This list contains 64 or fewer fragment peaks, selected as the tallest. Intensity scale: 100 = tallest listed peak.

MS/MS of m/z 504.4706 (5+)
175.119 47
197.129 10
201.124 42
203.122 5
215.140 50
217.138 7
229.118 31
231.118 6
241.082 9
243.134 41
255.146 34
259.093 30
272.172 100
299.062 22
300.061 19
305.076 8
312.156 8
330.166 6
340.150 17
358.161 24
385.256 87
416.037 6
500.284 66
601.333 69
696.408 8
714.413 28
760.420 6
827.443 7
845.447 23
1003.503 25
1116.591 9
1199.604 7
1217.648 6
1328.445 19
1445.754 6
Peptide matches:
#1 IEFEKLDQITVEEVMLTDIPR (secure, 99%)
PTMs: none | Chemical formula: C112H184N26O37S | Mass error: +5.1 ppm | Explained intensity: 89% | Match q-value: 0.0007 | Protein's organism: Bacillus subtilis | Precursor neutral mass: 2517.317 Da | Residues whose order the peaks leave open: I1-E2, F3-L6, D7-Q8, V11-E12, E13-V14
Fragment ions:
- y1, 175.119
- internal TV, 201.124
- internal VM-28, 203.122
- a2, 215.140
- internal LD, 229.118
- internal VM, 231.118
- internal EE-18, 241.082
- b2, 243.134
- y2-17, 255.146
- internal EE, 259.093
- y2, 272.172
- internal TVE-18, 312.156
- internal TVE, 330.166
- internal VEE-18, 340.150
- internal VEE, 358.161
- y3, 385.256
- y4, 500.284
- y5, 601.333
- y6-18, 696.408
- y6, 714.413
- b6, 760.420
- y7-18, 827.443
- y7, 845.447
- b8, 1003.503
- b9, 1116.591
- b10, 1217.648
- b12, 1445.754

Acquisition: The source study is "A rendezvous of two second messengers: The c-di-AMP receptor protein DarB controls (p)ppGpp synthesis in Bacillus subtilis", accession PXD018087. Species sampled: Bacillus subtilis subsp. subtilis str. 168. Recorded for this sample: strain: 168; material: affinity pull-down eluate; extract: SDS-PAGE gel band, in-gel trypsin digest. Enzymatic digestion was performed using trypsin. Precursor fragmentation: HCD.